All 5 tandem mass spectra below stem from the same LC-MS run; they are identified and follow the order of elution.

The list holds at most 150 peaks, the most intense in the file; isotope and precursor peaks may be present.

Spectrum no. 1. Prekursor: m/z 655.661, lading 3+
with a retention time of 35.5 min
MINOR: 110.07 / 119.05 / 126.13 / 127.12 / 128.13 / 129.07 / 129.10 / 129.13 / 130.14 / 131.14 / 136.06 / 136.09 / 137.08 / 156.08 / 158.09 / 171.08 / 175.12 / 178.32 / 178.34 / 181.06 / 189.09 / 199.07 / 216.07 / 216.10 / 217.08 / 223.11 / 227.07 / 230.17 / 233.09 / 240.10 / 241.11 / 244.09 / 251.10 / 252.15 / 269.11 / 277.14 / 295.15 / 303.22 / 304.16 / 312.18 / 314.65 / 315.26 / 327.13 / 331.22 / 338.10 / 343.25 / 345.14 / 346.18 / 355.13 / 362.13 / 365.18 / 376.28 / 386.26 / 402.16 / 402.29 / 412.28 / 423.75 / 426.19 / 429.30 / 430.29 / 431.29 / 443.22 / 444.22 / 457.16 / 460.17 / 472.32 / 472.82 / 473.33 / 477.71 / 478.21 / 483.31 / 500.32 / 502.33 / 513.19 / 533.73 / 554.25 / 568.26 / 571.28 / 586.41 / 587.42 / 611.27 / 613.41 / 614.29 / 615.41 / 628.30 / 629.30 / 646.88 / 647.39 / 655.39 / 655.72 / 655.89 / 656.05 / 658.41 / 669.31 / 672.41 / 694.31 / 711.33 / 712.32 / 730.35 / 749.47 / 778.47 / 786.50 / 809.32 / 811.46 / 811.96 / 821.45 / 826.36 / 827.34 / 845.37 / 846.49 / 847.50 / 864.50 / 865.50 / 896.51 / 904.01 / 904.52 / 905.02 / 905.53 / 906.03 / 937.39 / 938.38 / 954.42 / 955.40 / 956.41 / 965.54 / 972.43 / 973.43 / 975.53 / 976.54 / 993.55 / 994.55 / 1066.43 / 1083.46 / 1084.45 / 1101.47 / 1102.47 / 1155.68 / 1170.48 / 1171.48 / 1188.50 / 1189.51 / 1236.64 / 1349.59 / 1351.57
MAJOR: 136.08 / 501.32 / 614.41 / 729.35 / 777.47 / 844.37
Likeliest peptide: (+229.16)-TVAIYSEQDTGQMHR
Confidence: near certain, 99%
Bonds covered: 14 of 14; Taxon: Homo sapiens
Ions assigned: 110.07 -> imm H, 126.13 -> reporter ion, 127.12 -> reporter ion, 128.13 -> reporter ion, 129.13 -> reporter ion, 130.14 -> reporter ion, 131.14 -> reporter ion, 136.08 -> imm Y, 137.08 -> imm Y 13C, 158.09 -> y(1)-NH3, 175.12 -> y(1), 189.09 -> int(SE-CO), 199.07 -> int(SE-H2O), 216.10 -> int(QD-CO), 217.08 -> int(SE), 223.11 -> int(YS-CO), 230.17 -> whole tag, 233.09 -> int(YS-H2O), 241.11 -> int(MH-CO), 244.09 -> int(QD), 251.10 -> int(YS), 269.11 -> int(MH), 295.15 -> y(2)-NH3, 303.22 -> a(1), 312.18 -> y(2), 314.65 -> y(5)²⁺, 327.13 -> int(SEQ-H2O), 331.22 -> b(1), 345.14 -> int(SEQ), 365.18 -> y(6)²⁺, 402.16 -> int(QDTG), 402.29 -> a(2), 412.28 -> b(2)-H2O, 426.19 -> y(3)-NH3, 430.29 -> b(2), 431.29 -> b(2) 13C, 443.22 -> y(3), 444.22 -> y(3) 13C, 473.33 -> a(3), 477.71 -> y(8)-H2O²⁺, 478.21 -> y(8)-NH3²⁺, 483.31 -> b(3)-H2O, 501.32 -> b(3), 502.33 -> b(3) 13C, 554.25 -> y(4)-NH3, 571.28 -> y(4), 586.41 -> a(4), 587.42 -> a(4) 13C, 611.27 -> y(5)-NH3, 614.41 -> b(4), 615.41 -> b(4) 13C, 628.30 -> y(5), 629.30 -> y(5) 13C, 711.33 -> y(6)-H2O, 712.32 -> y(6)-NH3, 729.35 -> y(6), 730.35 -> y(6) 13C, 749.47 -> a(5), 777.47 -> b(5), 778.47 -> b(5) 13C, 826.36 -> y(7)-H2O, 827.34 -> y(7)-NH3, 844.37 -> y(7), 845.37 -> y(7) 13C, 846.49 -> b(6)-H2O, 847.50 -> b(6)-H2O 13C, 864.50 -> b(6), 865.50 -> b(6) 13C, 954.42 -> y(8)-H2O, 955.40 -> y(8)-NH3, 956.41 -> y(8)-NH3 13C, 965.54 -> a(7), 972.43 -> y(8), 973.43 -> y(8) 13C, 975.53 -> b(7)-H2O, 976.54 -> b(7)-H2O 13C, 993.55 -> b(7), 994.55 -> b(7) 13C, 1083.46 -> y(9)-H2O, 1084.45 -> y(9)-NH3, 1101.47 -> y(9), 1102.47 -> y(9) 13C, 1170.48 -> y(10)-H2O, 1171.48 -> y(10)-NH3, 1188.50 -> y(10), 1189.51 -> y(10) 13C, 1236.64 -> b(9), 1351.57 -> y(11)

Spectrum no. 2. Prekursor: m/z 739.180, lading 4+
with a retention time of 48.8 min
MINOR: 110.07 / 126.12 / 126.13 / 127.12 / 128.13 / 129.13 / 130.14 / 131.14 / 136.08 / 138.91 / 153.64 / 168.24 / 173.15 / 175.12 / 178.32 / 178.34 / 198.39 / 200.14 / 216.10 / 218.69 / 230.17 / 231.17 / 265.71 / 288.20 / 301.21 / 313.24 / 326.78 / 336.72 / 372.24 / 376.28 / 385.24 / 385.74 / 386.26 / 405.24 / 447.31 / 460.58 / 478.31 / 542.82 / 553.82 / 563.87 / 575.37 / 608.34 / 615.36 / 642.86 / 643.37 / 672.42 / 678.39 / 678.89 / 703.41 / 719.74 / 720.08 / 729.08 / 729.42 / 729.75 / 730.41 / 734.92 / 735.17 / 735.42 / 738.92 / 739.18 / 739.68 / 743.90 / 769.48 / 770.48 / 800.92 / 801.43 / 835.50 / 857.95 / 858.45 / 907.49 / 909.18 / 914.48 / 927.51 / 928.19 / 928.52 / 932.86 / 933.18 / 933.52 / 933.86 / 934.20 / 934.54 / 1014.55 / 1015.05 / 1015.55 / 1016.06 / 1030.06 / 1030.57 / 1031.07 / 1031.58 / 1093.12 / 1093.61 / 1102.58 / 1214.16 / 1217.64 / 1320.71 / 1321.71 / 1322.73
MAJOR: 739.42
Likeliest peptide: (+229.16)-AAPK(+229.16)EEAEAMNNLK(+229.16)PPQAK(+229.16)
Confidence: near certain, 99%
Bonds covered: 15 of 18; Taxon: Homo sapiens
Ions assigned: 126.12 -> reporter ion, 126.13 -> reporter ion, 127.12 -> reporter ion, 128.13 -> reporter ion, 129.13 -> reporter ion, 130.14 -> reporter ion, 131.14 -> reporter ion, 230.17 -> whole tag, 231.17 -> whole tag 13C, 301.21 -> b(1), 336.72 -> y(4)²⁺, 372.24 -> b(2), 376.28 -> y(1), 385.24 -> y(5)²⁺, 447.31 -> y(2), 478.31 -> b(5)²⁺, 542.82 -> b(6)²⁺, 563.87 -> y(6)²⁺, 575.37 -> y(3), 642.86 -> b(8)²⁺, 643.37 -> b(8)²⁺ 13C, 672.42 -> y(4), 678.39 -> b(9)²⁺, 678.89 -> b(9)²⁺ 13C, 729.08 -> b(14)³⁺, 729.42 -> b(14)³⁺ 13C, 729.75 -> b(14)³⁺ 13C2, 734.92 -> prec-NH3⁴⁺, 739.18 -> prec⁴⁺, 743.90 -> b(10)²⁺, 769.48 -> y(5), 770.48 -> y(5) 13C, 800.92 -> b(11)²⁺, 801.43 -> b(11)²⁺ 13C, 835.50 -> y(11)²⁺, 857.95 -> b(12)²⁺, 858.45 -> b(12)²⁺ 13C, 914.48 -> b(13)²⁺, 1093.12 -> b(14)²⁺, 1093.61 -> b(14)²⁺ 13C

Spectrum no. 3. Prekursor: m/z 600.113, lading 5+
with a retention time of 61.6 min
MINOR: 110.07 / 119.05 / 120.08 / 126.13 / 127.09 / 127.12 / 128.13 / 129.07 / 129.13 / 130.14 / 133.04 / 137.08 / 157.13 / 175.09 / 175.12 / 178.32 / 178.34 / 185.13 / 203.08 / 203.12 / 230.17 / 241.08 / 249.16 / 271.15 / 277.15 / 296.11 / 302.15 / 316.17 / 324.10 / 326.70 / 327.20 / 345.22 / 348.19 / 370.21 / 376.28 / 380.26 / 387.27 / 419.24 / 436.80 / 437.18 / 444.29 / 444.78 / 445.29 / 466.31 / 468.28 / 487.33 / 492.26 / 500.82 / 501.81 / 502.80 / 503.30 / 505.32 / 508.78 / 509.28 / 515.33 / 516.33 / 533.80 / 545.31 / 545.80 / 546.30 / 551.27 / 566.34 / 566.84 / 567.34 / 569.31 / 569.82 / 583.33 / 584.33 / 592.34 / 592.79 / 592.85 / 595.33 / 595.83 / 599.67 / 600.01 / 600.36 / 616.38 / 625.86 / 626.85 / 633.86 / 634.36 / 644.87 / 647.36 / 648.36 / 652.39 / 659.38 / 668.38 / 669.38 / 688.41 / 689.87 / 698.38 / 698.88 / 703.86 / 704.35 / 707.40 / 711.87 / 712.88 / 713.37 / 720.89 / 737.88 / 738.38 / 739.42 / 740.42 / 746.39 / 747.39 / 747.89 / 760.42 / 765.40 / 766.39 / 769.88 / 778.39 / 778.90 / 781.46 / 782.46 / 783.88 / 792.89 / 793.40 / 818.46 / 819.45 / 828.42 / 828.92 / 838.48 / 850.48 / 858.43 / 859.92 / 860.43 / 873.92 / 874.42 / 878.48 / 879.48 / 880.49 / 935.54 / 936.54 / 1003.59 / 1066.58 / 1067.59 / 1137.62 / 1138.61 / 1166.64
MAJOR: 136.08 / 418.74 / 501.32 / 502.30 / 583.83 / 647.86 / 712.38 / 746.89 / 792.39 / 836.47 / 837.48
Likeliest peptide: (+229.16)-K(+229.16)SVDDYQEC(+57.02)YLAMVPSHAVVAR
Confidence: near certain, 99%
Bonds covered: 18 of 21; Taxon: Bos taurus
Ions assigned: 110.07 -> imm H, 126.13 -> reporter ion, 127.12 -> reporter ion, 128.13 -> reporter ion, 129.13 -> reporter ion, 130.14 -> reporter ion, 133.04 -> imm C(cam), 136.08 -> imm Y, 137.08 -> imm Y 13C, 157.13 -> int(LA-CO), 175.09 -> int(AM-CO), 175.12 -> y(1), 185.13 -> int(LA), 203.08 -> int(AM), 230.17 -> whole tag, 249.16 -> int(YL-CO), 277.15 -> int(YL), 296.11 -> int(C(+57.02)Y-CO), 302.15 -> int(AMV), 316.17 -> int(LAM), 324.10 -> int(C(+57.02)Y), 326.70 -> y(6)²⁺, 327.20 -> y(6)²⁺ 13C, 345.22 -> y(3), 348.19 -> int(YLA), 370.21 -> y(7)²⁺, 387.27 -> b(3)²⁺, 418.74 -> y(8)²⁺, 419.24 -> y(8)²⁺ 13C, 437.18 -> int(C(+57.02)YL), 444.29 -> y(4), 444.78 -> b(4)²⁺, 445.29 -> b(4)²⁺ 13C, 468.28 -> y(9)²⁺, 492.26 -> int(PSHAV), 502.30 -> b(5)²⁺, 502.80 -> b(5)²⁺ 13C, 503.30 -> b(5)²⁺ 13C2, 515.33 -> y(5), 516.33 -> y(5) 13C, 533.80 -> y(10)²⁺, 569.31 -> y(11)²⁺, 583.83 -> b(6)²⁺, 584.33 -> b(6)²⁺ 13C, 625.86 -> y(12)²⁺, 647.86 -> b(7)²⁺, 648.36 -> b(7)²⁺ 13C, 652.39 -> y(6), 698.38 -> y(13)-H2O²⁺, 698.88 -> y(13)-H2O²⁺ 13C, 703.86 -> b(8)-NH3²⁺, 712.38 -> b(8)²⁺, 712.88 -> b(8)²⁺ 13C, 739.42 -> y(7), 740.42 -> y(7) 13C, 778.39 -> y(14)-H2O²⁺, 778.90 -> y(14)-H2O²⁺ 13C, 783.88 -> b(9)-NH3²⁺, 792.39 -> b(9)²⁺, 792.89 -> b(9)²⁺ 13C, 793.40 -> b(9)²⁺ 13C2, 818.46 -> y(8)-H2O, 819.45 -> y(8)-NH3, 836.47 -> y(8), 837.48 -> y(8) 13C, 838.48 -> y(8) 13C2, 873.92 -> b(10)²⁺, 874.42 -> b(10)²⁺ 13C, 935.54 -> y(9), 936.54 -> y(9) 13C, 1003.59 -> b(5), 1066.58 -> y(10), 1067.59 -> y(10) 13C, 1137.62 -> y(11), 1166.64 -> b(6)

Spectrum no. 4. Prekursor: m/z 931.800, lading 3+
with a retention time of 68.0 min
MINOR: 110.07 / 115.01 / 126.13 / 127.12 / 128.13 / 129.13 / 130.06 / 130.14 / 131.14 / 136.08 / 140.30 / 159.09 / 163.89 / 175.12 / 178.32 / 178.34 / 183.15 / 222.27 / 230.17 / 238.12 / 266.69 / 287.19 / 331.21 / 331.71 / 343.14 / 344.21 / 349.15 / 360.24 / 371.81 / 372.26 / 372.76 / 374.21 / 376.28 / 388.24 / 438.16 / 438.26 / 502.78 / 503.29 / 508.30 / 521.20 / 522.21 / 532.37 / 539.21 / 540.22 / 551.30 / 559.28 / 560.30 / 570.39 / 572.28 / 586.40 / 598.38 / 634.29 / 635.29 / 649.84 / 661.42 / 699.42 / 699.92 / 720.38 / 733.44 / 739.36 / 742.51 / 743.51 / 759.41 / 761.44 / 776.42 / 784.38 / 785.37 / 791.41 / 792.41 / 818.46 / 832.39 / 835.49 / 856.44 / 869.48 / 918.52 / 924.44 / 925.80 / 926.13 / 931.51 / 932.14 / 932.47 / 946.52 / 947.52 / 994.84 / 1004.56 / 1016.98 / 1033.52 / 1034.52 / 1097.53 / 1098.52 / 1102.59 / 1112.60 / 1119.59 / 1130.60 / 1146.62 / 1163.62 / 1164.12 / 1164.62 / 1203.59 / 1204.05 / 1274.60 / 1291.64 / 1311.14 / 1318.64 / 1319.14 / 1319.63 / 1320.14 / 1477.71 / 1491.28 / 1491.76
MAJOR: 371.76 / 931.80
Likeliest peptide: (+229.16)-GTPLYGQPSWWGDDEVDEK(+229.16)R
Confidence: near certain, 99%
Bonds covered: 15 of 19; Taxon: Homo sapiens
Ions assigned: 126.13 -> reporter ion, 127.12 -> reporter ion, 128.13 -> reporter ion, 129.13 -> reporter ion, 130.14 -> reporter ion, 131.14 -> reporter ion, 136.08 -> imm Y, 159.09 -> imm W, 175.12 -> y(1), 230.17 -> whole tag, 266.69 -> y(2)²⁺, 287.19 -> b(1), 331.21 -> y(3)²⁺, 331.71 -> y(3)²⁺ 13C, 349.15 -> int(YGQ), 360.24 -> a(2), 388.24 -> b(2), 438.26 -> y(5)²⁺, 502.78 -> y(6)²⁺, 503.29 -> y(6)²⁺ 13C, 532.37 -> y(2), 559.28 -> int(PLYGQ), 560.30 -> y(7)²⁺, 598.38 -> b(4), 661.42 -> y(3), 739.36 -> y(10)²⁺, 759.41 -> y(4)-NH3, 761.44 -> b(5), 818.46 -> b(6), 832.39 -> y(11)²⁺, 918.52 -> a(7), 924.44 -> y(13)²⁺, 925.80 -> prec-H2O³⁺, 926.13 -> prec-H2O³⁺ 13C, 931.80 -> prec³⁺, 932.14 -> prec³⁺ 13C, 932.47 -> prec³⁺ 13C2, 946.52 -> b(7), 947.52 -> b(7) 13C, 1004.56 -> y(6), 1016.98 -> y(15)²⁺, 1098.52 -> y(16)²⁺, 1112.60 -> b(9)-H2O, 1119.59 -> y(7), 1130.60 -> b(9), 1203.59 -> y(18)²⁺, 1274.60 -> y(9)-NH3, 1291.64 -> y(9), 1477.71 -> y(10)

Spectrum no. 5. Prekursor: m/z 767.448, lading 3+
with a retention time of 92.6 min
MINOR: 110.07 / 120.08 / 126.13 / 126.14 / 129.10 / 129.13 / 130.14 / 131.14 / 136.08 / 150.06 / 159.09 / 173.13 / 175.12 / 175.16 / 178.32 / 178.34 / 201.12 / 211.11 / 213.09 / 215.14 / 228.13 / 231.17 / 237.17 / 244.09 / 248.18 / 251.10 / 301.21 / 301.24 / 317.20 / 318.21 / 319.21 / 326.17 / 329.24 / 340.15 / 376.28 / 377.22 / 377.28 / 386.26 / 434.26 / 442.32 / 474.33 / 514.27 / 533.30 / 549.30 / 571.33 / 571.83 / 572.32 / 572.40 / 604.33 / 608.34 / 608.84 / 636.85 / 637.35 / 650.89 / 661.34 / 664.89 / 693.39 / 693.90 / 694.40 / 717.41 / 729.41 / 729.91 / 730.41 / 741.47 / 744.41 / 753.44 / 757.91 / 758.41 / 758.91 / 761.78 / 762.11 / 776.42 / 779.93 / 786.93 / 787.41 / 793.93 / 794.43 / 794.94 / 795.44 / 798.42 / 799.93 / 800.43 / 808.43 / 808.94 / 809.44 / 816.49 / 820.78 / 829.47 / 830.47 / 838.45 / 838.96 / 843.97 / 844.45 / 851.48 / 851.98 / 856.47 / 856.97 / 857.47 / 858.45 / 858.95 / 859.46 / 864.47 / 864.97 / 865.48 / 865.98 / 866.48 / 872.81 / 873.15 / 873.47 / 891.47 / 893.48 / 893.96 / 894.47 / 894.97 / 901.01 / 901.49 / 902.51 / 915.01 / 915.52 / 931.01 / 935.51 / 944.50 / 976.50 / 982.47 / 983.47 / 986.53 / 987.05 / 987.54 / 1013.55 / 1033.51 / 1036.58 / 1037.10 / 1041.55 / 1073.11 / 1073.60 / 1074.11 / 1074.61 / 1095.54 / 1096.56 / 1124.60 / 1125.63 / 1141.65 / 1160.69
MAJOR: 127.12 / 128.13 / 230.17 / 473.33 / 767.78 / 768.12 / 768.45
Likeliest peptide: (+229.16)-VLEGLREDMLETLVPK(+229.16)
Confidence: near certain, 99%
Bonds covered: 11 of 15; Taxon: Homo sapiens
Ions assigned: 126.13 -> reporter ion, 127.12 -> reporter ion, 128.13 -> reporter ion, 129.13 -> reporter ion, 130.14 -> reporter ion, 131.14 -> reporter ion, 230.17 -> whole tag, 231.17 -> whole tag 13C, 237.17 -> y(2)²⁺, 301.24 -> a(1), 329.24 -> b(1), 376.28 -> y(1), 377.28 -> y(1) 13C, 442.32 -> b(2), 473.33 -> y(2), 474.33 -> y(2) 13C, 571.33 -> b(8)²⁺, 571.83 -> b(8)²⁺ 13C, 572.40 -> y(3), 636.85 -> b(9)²⁺, 637.35 -> b(9)²⁺ 13C, 693.39 -> b(10)²⁺, 693.90 -> b(10)²⁺ 13C, 694.40 -> b(10)²⁺ 13C2, 741.47 -> b(5), 757.91 -> b(11)²⁺, 758.41 -> b(11)²⁺ 13C, 758.91 -> b(11)²⁺ 13C2, 761.78 -> prec-NH3³⁺, 762.11 -> prec-NH3³⁺ 13C, 808.43 -> b(12)²⁺, 856.47 -> b(13)-NH3²⁺, 856.97 -> y(13)-NH3²⁺, 857.47 -> y(13)-NH3²⁺ 13C, 1141.65 -> b(8)

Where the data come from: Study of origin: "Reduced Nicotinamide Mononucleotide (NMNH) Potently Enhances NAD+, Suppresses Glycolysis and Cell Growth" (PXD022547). Material from Homo sapiens was analysed. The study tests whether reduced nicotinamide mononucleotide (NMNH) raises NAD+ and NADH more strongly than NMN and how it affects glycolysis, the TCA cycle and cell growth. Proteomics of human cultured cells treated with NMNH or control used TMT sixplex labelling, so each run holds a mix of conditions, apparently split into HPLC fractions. Sample conditions: material: cultured cells. Digested with trypsin. Instrument: Orbitrap Fusion Lumos (fragmentation by HCD).